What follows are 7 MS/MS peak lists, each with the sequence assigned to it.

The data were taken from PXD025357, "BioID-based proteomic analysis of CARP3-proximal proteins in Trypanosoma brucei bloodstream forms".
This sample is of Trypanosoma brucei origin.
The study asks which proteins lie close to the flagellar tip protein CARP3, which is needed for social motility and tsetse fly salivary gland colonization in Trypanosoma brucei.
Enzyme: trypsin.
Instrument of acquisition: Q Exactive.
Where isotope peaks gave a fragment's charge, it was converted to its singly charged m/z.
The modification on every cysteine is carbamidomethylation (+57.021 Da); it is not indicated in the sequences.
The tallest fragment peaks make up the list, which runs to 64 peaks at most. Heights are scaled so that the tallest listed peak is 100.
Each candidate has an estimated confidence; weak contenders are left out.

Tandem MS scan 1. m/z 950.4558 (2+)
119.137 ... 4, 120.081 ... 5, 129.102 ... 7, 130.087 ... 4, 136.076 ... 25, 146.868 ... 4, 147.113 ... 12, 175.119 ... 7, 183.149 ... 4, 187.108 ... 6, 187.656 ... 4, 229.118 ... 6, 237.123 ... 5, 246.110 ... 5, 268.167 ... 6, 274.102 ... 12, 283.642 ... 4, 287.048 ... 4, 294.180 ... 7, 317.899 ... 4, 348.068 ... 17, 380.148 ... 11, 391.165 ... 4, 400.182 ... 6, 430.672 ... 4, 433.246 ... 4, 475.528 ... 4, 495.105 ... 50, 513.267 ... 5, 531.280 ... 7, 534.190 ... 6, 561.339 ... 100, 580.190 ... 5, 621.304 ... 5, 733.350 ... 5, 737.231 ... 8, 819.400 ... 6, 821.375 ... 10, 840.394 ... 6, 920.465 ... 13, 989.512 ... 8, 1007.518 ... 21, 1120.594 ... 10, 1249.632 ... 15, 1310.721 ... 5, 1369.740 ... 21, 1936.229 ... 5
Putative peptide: GDTYDVEIMSVEPGLFK (fairly confident, 90%)
Mods: none; Formula: C85H130N18O29S; Order not shown by the fragments: G1-T3, Y4-V6, M9-E12, P13-L15
Annotation:
119.137 ... 4 (?), 120.081 ... 5 (F immonium), 129.102 ... 7 (y1-H2O), 130.087 ... 4 (y1-NH3), 136.076 ... 25 (Y immonium), 146.868 ... 4 (?), 147.113 ... 12 (y1), 175.119 ... 7 (?), 183.149 ... 4 (?), 187.108 ... 6 (int. SV), 187.656 ... 4 (?), 229.118 ... 6 (int. VE), 237.123 ... 5 (?), 246.110 ... 5 (a3), 268.167 ... 6 (int. PGL), 274.102 ... 12 (b3), 283.642 ... 4 (?), 287.048 ... 4 (?), 294.180 ... 7 (y2), 317.899 ... 4 (?), 348.068 ... 17 (?), 380.148 ... 11 (?), 391.165 ... 4 (?), 400.182 ... 6 (?), 430.672 ... 4 (?), 433.246 ... 4 (?), 475.528 ... 4 (?), 495.105 ... 50 (?), 513.267 ... 5 (?), 531.280 ... 7 (?), 534.190 ... 6 (b5-H2O), 561.339 ... 100 (y5), 580.190 ... 5 (?), 621.304 ... 5 (?), 733.350 ... 5 (?), 737.231 ... 8 (?), 819.400 ... 6 (?), 821.375 ... 10 (?), 840.394 ... 6 (?), 920.465 ... 13 (?), 989.512 ... 8 (y9-H2O), 1007.518 ... 21 (y9), 1120.594 ... 10 (y10), 1249.632 ... 15 (y11), 1310.721 ... 5 (?), 1369.740 ... 21 (?), 1936.229 ... 5 (?)

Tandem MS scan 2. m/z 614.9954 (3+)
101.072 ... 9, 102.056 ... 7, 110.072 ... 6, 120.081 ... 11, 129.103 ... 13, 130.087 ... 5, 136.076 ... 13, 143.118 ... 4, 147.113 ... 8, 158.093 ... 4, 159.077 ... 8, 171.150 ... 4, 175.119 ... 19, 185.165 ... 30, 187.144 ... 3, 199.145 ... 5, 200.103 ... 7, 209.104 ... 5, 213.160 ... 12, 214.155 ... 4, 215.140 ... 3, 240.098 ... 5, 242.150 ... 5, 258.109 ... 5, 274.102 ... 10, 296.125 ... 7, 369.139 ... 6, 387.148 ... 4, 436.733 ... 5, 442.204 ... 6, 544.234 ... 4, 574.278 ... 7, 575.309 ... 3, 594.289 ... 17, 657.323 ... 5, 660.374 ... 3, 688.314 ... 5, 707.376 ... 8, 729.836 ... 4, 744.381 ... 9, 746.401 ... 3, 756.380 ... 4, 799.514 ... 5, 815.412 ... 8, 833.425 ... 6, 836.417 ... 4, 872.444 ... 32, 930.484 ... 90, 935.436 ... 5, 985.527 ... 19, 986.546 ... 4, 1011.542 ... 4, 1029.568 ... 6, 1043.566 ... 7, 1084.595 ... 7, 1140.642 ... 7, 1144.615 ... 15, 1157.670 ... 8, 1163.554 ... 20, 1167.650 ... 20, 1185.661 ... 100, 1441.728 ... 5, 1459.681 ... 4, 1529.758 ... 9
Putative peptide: VLGGTDGVTLPSSALHYR (fairly confident, 90%)
Mods: none; Formula: C81H131N23O26; Order not shown by the fragments: V1-L2, G3-V8, S13-Y17
Annotation:
101.072 ... 9 (?), 102.056 ... 7 (?), 110.072 ... 6 (H immonium), 120.081 ... 11 (?), 129.103 ... 13 (?), 130.087 ... 5 (?), 136.076 ... 13 (Y immonium), 143.118 ... 4 (?), 147.113 ... 8 (?), 158.093 ... 4 (y1-NH3), 159.077 ... 8 (?), 171.150 ... 4 (?), 175.119 ... 19 (y1), 185.165 ... 30 (a2), 187.144 ... 3 (?), 199.145 ... 5 (?), 200.103 ... 7 (?), 209.104 ... 5 (?), 213.160 ... 12 (b2), 214.155 ... 4 (?), 215.140 ... 3 (?), 240.098 ... 5 (?), 242.150 ... 5 (?), 258.109 ... 5 (?), 274.102 ... 10 (int. GTD), 296.125 ... 7 (?), 369.139 ... 6 (?), 387.148 ... 4 (?), 436.733 ... 5 (?), 442.204 ... 6 (?), 544.234 ... 4 (?), 574.278 ... 7 (?), 575.309 ... 3 (?), 594.289 ... 17 (?), 657.323 ... 5 (?), 660.374 ... 3 (?), 688.314 ... 5 (?), 707.376 ... 8 (?), 729.836 ... 4 (?), 744.381 ... 9 (?), 746.401 ... 3 (y6), 756.380 ... 4 (?), 799.514 ... 5 (?), 815.412 ... 8 (y7-H2O), 833.425 ... 6 (y7), 836.417 ... 4 (?), 872.444 ... 32 (?), 930.484 ... 90 (y8), 935.436 ... 5 (?), 985.527 ... 19 (?), 986.546 ... 4 (?), 1011.542 ... 4 (?), 1029.568 ... 6 (?), 1043.566 ... 7 (y9), 1084.595 ... 7 (?), 1140.642 ... 7 (?), 1144.615 ... 15 (y10), 1157.670 ... 8 (?), 1163.554 ... 20 (?), 1167.650 ... 20 (?), 1185.661 ... 100 (?), 1441.728 ... 5 (?), 1459.681 ... 4 (?), 1529.758 ... 9 (?)

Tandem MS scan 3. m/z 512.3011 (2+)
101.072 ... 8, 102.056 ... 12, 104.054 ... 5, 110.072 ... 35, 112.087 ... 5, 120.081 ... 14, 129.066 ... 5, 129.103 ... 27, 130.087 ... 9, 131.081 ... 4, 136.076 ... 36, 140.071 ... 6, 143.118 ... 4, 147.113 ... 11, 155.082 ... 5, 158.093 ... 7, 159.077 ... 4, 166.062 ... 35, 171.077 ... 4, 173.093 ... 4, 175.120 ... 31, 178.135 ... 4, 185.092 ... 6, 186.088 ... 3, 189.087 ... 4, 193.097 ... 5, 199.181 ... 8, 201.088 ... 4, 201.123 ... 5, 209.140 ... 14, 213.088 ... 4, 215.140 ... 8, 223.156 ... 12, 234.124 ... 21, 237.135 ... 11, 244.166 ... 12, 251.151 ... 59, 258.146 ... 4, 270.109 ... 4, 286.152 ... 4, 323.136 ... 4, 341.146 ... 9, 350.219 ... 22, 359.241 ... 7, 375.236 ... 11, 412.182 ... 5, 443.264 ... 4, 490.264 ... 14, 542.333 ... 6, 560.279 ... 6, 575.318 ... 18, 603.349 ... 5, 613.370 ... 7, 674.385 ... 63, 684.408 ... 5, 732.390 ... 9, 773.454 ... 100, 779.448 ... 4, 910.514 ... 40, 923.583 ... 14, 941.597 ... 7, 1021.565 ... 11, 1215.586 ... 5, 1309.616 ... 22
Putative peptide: IHVVSEALR (confident, 99%)
Mods: none; Formula: C45H78N14O13; Order not shown by the fragments: S5-E6, A7-L8
Annotation:
101.072 ... 8 (?), 102.056 ... 12 (E immonium), 104.054 ... 5 (?), 110.072 ... 35 (H immonium), 112.087 ... 5 (R-NH3 immonium), 120.081 ... 14 (?), 129.066 ... 5 (?), 129.103 ... 27 (?), 130.087 ... 9 (?), 131.081 ... 4 (?), 136.076 ... 36 (?), 140.071 ... 6 (?), 143.118 ... 4 (?), 147.113 ... 11 (?), 155.082 ... 5 (?), 158.093 ... 7 (y1-NH3), 159.077 ... 4 (?), 166.062 ... 35 (?), 171.077 ... 4 (?), 173.093 ... 4 (int. EA-CO), 175.120 ... 31 (y1), 178.135 ... 4 (?), 185.092 ... 6 (?), 186.088 ... 3 (?), 189.087 ... 4 (?), 193.097 ... 5 (?), 199.181 ... 8 (?), 201.088 ... 4 (int. EA), 201.123 ... 5 (?), 209.140 ... 14 (int. HV-CO), 213.088 ... 4 (?), 215.140 ... 8 (?), 223.156 ... 12 (a2), 234.124 ... 21 (?), 237.135 ... 11 (int. HV), 244.166 ... 12 (?), 251.151 ... 59 (b2), 258.146 ... 4 (?), 270.109 ... 4 (?), 286.152 ... 4 (?), 323.136 ... 4 (?), 341.146 ... 9 (?), 350.219 ... 22 (b3), 359.241 ... 7 (y3), 375.236 ... 11 (?), 412.182 ... 5 (?), 443.264 ... 4 (?), 490.264 ... 14 (?), 542.333 ... 6 (?), 560.279 ... 6 (?), 575.318 ... 18 (y5), 603.349 ... 5 (?), 613.370 ... 7 (?), 674.385 ... 63 (y6), 684.408 ... 5 (?), 732.390 ... 9 (?), 773.454 ... 100 (y7), 779.448 ... 4 (?), 910.514 ... 40 (y8), 923.583 ... 14 (?), 941.597 ... 7 (?), 1021.565 ... 11 (?), 1215.586 ... 5 (?), 1309.616 ... 22 (?)

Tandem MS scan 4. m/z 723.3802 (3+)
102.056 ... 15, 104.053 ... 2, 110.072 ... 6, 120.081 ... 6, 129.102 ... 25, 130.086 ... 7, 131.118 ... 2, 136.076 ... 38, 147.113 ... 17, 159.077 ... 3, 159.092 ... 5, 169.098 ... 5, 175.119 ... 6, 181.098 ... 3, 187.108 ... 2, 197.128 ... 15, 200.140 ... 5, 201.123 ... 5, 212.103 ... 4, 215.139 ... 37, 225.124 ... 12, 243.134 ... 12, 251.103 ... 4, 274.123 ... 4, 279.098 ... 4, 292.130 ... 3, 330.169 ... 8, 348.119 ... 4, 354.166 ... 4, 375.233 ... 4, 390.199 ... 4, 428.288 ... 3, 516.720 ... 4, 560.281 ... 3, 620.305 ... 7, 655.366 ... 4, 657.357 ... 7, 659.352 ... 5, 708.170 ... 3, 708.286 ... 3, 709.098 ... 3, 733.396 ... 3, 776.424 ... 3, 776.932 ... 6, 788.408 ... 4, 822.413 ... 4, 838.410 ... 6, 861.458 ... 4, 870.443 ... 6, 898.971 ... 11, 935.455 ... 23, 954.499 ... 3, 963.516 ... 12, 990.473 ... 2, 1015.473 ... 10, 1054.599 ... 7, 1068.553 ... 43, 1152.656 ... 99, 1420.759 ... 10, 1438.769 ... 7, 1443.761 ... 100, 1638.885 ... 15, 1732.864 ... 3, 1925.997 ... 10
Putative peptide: ELEGTSIELKPTHIVMNEK (confident, 99%)
Mods: none; Formula: C94H158N24O32S; Order not shown by the fragments: E1-L2, G4-T5, L9-K10, P11-T12, V15-M16, N17-E18
Annotation:
102.056 ... 15 (a1), 104.053 ... 2 (M immonium), 110.072 ... 6 (H immonium), 120.081 ... 6 (?), 129.102 ... 25 (y1-H2O), 130.086 ... 7 (y1-NH3), 131.118 ... 2 (?), 136.076 ... 38 (?), 147.113 ... 17 (y1), 159.077 ... 3 (?), 159.092 ... 5 (?), 169.098 ... 5 (?), 175.119 ... 6 (?), 181.098 ... 3 (?), 187.108 ... 2 (?), 197.128 ... 15 (?), 200.140 ... 5 (?), 201.123 ... 5 (?), 212.103 ... 4 (?), 215.139 ... 37 (a2), 225.124 ... 12 (b2-H2O), 243.134 ... 12 (b2), 251.103 ... 4 (?), 274.123 ... 4 (?), 279.098 ... 4 (?), 292.130 ... 3 (?), 330.169 ... 8 (?), 348.119 ... 4 (?), 354.166 ... 4 (b3-H2O), 375.233 ... 4 (?), 390.199 ... 4 (y3), 428.288 ... 3 (?), 516.720 ... 4 (?), 560.281 ... 3 (?), 620.305 ... 7 (y5), 655.366 ... 4 (y11²⁺), 657.357 ... 7 (?), 659.352 ... 5 (?), 708.170 ... 3 (?), 708.286 ... 3 (?), 709.098 ... 3 (?), 733.396 ... 3 (y6), 776.424 ... 3 (y13²⁺), 776.932 ... 6 (?), 788.408 ... 4 (?), 822.413 ... 4 (?), 838.410 ... 6 (?), 861.458 ... 4 (y15-H2O²⁺), 870.443 ... 6 (y7), 898.971 ... 11 (y16²⁺), 935.455 ... 23 (?), 954.499 ... 3 (y17-H2O²⁺), 963.516 ... 12 (y17²⁺), 990.473 ... 2 (?), 1015.473 ... 10 (?), 1054.599 ... 7 (?), 1068.553 ... 43 (y9), 1152.656 ... 99 (?), 1420.759 ... 10 (y12-H2O), 1438.769 ... 7 (y12), 1443.761 ... 100 (?), 1638.885 ... 15 (y14), 1732.864 ... 3 (?), 1925.997 ... 10 (y17)

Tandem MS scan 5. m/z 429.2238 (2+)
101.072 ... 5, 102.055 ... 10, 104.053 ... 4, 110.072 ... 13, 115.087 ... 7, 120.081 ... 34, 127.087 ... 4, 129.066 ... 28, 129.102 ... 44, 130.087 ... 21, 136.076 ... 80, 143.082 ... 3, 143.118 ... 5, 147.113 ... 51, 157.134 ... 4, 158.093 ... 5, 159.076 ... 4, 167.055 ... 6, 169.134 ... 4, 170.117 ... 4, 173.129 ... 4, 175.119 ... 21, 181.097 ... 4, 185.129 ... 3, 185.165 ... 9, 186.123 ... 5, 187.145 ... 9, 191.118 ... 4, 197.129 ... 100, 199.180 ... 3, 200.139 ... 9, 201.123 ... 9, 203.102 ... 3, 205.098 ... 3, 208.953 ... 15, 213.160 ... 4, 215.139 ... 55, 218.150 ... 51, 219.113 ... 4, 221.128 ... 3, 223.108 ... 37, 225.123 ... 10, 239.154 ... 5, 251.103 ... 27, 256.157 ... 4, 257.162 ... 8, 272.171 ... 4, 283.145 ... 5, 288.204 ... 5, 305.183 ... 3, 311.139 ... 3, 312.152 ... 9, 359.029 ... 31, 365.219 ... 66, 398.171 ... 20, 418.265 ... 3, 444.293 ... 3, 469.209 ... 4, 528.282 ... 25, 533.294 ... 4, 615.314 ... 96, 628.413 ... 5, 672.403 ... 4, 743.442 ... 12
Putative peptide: EISYFAK (confident, 99%)
Mods: none; Formula: C41H60N8O12; Order not shown by the fragments: E1-I2
Annotation:
101.072 ... 5 (?), 102.055 ... 10 (a1), 104.053 ... 4 (?), 110.072 ... 13 (?), 115.087 ... 7 (?), 120.081 ... 34 (F immonium), 127.087 ... 4 (?), 129.066 ... 28 (?), 129.102 ... 44 (y1-H2O), 130.087 ... 21 (y1-NH3), 136.076 ... 80 (Y immonium), 143.082 ... 3 (?), 143.118 ... 5 (?), 147.113 ... 51 (y1), 157.134 ... 4 (?), 158.093 ... 5 (?), 159.076 ... 4 (?), 167.055 ... 6 (?), 169.134 ... 4 (?), 170.117 ... 4 (?), 173.129 ... 4 (?), 175.119 ... 21 (?), 181.097 ... 4 (?), 185.129 ... 3 (?), 185.165 ... 9 (?), 186.123 ... 5 (?), 187.145 ... 9 (?), 191.118 ... 4 (int. FA-CO), 197.129 ... 100 (?), 199.180 ... 3 (?), 200.139 ... 9 (y2-H2O), 201.123 ... 9 (y2-NH3), 203.102 ... 3 (?), 205.098 ... 3 (?), 208.953 ... 15 (?), 213.160 ... 4 (?), 215.139 ... 55 (a2), 218.150 ... 51 (y2), 219.113 ... 4 (int. FA), 221.128 ... 3 (?), 223.108 ... 37 (int. SY-CO), 225.123 ... 10 (b2-H2O), 239.154 ... 5 (?), 251.103 ... 27 (int. SY), 256.157 ... 4 (?), 257.162 ... 8 (?), 272.171 ... 4 (?), 283.145 ... 5 (int. YF-CO), 288.204 ... 5 (?), 305.183 ... 3 (?), 311.139 ... 3 (int. YF), 312.152 ... 9 (b3-H2O), 359.029 ... 31 (?), 365.219 ... 66 (y3), 398.171 ... 20 (int. SYF), 418.265 ... 3 (?), 444.293 ... 3 (?), 469.209 ... 4 (int. SYFA), 528.282 ... 25 (y4), 533.294 ... 4 (?), 615.314 ... 96 (y5), 628.413 ... 5 (?), 672.403 ... 4 (?), 743.442 ... 12 (?)

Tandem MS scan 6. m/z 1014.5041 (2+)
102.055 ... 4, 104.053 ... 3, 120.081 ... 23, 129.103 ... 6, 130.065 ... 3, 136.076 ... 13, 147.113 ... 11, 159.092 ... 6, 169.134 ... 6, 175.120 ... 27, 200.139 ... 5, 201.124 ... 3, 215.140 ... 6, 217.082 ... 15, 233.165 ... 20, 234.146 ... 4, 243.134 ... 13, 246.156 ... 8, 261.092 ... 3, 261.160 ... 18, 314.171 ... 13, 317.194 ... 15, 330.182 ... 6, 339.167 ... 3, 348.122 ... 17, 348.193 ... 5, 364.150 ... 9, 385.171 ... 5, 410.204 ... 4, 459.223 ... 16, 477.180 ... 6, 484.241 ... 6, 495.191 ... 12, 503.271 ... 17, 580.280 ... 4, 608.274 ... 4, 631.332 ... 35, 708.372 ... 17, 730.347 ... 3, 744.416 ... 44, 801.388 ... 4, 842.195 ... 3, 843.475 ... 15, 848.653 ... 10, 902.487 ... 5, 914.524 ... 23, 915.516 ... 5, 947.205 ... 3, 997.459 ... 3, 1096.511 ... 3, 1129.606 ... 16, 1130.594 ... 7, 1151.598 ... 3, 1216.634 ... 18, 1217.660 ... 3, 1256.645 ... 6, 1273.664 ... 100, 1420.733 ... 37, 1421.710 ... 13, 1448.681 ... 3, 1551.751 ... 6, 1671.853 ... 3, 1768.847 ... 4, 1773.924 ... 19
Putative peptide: IFSEMFGSNTAVIQWAAR (confident, 99%)
Mods: none; Formula: C92H138N24O26S; Order not shown by the fragments: I1-F2, N9-T10
Annotation:
102.055 ... 4 (E immonium), 104.053 ... 3 (M immonium), 120.081 ... 23 (F immonium), 129.103 ... 6 (?), 130.065 ... 3 (?), 136.076 ... 13 (?), 147.113 ... 11 (?), 159.092 ... 6 (W immonium), 169.134 ... 6 (?), 175.120 ... 27 (y1), 200.139 ... 5 (?), 201.124 ... 3 (?), 215.140 ... 6 (?), 217.082 ... 15 (int. SE), 233.165 ... 20 (a2), 234.146 ... 4 (?), 243.134 ... 13 (?), 246.156 ... 8 (y2), 261.092 ... 3 (int. EM), 261.160 ... 18 (b2), 314.171 ... 13 (?), 317.194 ... 15 (y3), 330.182 ... 6 (b3-H2O), 339.167 ... 3 (?), 348.122 ... 17 (int. SEM), 348.193 ... 5 (b3), 364.150 ... 9 (int. FSE), 385.171 ... 5 (?), 410.204 ... 4 (?), 459.223 ... 16 (b4-H2O), 477.180 ... 6 (?), 484.241 ... 6 (?), 495.191 ... 12 (int. FSEM), 503.271 ... 17 (y4), 580.280 ... 4 (a5), 608.274 ... 4 (b5), 631.332 ... 35 (y5), 708.372 ... 17 (?), 730.347 ... 3 (?), 744.416 ... 44 (y6), 801.388 ... 4 (?), 842.195 ... 3 (?), 843.475 ... 15 (y7), 848.653 ... 10 (?), 902.487 ... 5 (?), 914.524 ... 23 (y8), 915.516 ... 5 (?), 947.205 ... 3 (?), 997.459 ... 3 (?), 1096.511 ... 3 (?), 1129.606 ... 16 (y10), 1130.594 ... 7 (?), 1151.598 ... 3 (?), 1216.634 ... 18 (y11), 1217.660 ... 3 (?), 1256.645 ... 6 (y12-NH3), 1273.664 ... 100 (y12), 1420.733 ... 37 (y13), 1421.710 ... 13 (?), 1448.681 ... 3 (?), 1551.751 ... 6 (y14), 1671.853 ... 3 (?), 1768.847 ... 4 (?), 1773.924 ... 19 (?)

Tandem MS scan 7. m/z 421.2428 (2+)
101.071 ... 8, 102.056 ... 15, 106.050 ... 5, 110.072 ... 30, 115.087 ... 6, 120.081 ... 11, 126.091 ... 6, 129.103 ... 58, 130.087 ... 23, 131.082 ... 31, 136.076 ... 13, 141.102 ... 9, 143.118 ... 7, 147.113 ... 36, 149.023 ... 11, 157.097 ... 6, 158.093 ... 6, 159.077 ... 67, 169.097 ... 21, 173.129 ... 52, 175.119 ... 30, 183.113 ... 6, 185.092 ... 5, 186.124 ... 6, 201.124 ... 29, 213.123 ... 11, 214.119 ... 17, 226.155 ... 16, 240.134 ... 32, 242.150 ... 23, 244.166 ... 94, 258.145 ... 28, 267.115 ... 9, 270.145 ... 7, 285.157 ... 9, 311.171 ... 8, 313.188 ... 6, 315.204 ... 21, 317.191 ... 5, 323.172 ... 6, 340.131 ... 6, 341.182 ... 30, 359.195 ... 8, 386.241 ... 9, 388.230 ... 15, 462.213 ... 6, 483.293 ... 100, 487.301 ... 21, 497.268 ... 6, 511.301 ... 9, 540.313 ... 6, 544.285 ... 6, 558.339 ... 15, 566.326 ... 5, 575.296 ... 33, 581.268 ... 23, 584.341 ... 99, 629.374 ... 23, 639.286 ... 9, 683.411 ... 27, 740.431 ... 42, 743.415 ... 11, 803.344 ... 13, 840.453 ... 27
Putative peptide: TGVTPAAPK (confident, 99%)
Mods: none; Formula: C37H64N10O12; Order not shown by the fragments: none
Annotation:
101.071 ... 8 (?), 102.056 ... 15 (?), 106.050 ... 5 (?), 110.072 ... 30 (?), 115.087 ... 6 (?), 120.081 ... 11 (?), 126.091 ... 6 (?), 129.103 ... 58 (y1-H2O), 130.087 ... 23 (y1-NH3), 131.082 ... 31 (a2), 136.076 ... 13 (?), 141.102 ... 9 (int. PA-CO), 143.118 ... 7 (?), 147.113 ... 36 (y1), 149.023 ... 11 (?), 157.097 ... 6 (int. GV), 158.093 ... 6 (?), 159.077 ... 67 (b2), 169.097 ... 21 (int. PA), 173.129 ... 52 (int. VT-CO), 175.119 ... 30 (?), 183.113 ... 6 (int. VT-H2O), 185.092 ... 5 (?), 186.124 ... 6 (?), 201.124 ... 29 (int. VT), 213.123 ... 11 (?), 214.119 ... 17 (?), 226.155 ... 16 (y2-H2O), 240.134 ... 32 (b3-H2O), 242.150 ... 23 (y5²⁺), 244.166 ... 94 (y2), 258.145 ... 28 (b3), 267.115 ... 9 (?), 270.145 ... 7 (int. TPA), 285.157 ... 9 (?), 311.171 ... 8 (?), 313.188 ... 6 (?), 315.204 ... 21 (y3), 317.191 ... 5 (?), 323.172 ... 6 (?), 340.131 ... 6 (?), 341.182 ... 30 (b4-H2O), 359.195 ... 8 (b4), 386.241 ... 9 (y4), 388.230 ... 15 (?), 462.213 ... 6 (?), 483.293 ... 100 (y5), 487.301 ... 21 (?), 497.268 ... 6 (?), 511.301 ... 9 (?), 540.313 ... 6 (?), 544.285 ... 6 (?), 558.339 ... 15 (?), 566.326 ... 5 (y6-H2O), 575.296 ... 33 (?), 581.268 ... 23 (?), 584.341 ... 99 (y6), 629.374 ... 23 (?), 639.286 ... 9 (?), 683.411 ... 27 (y7), 740.431 ... 42 (y8), 743.415 ... 11 (?), 803.344 ... 13 (?), 840.453 ... 27 (?)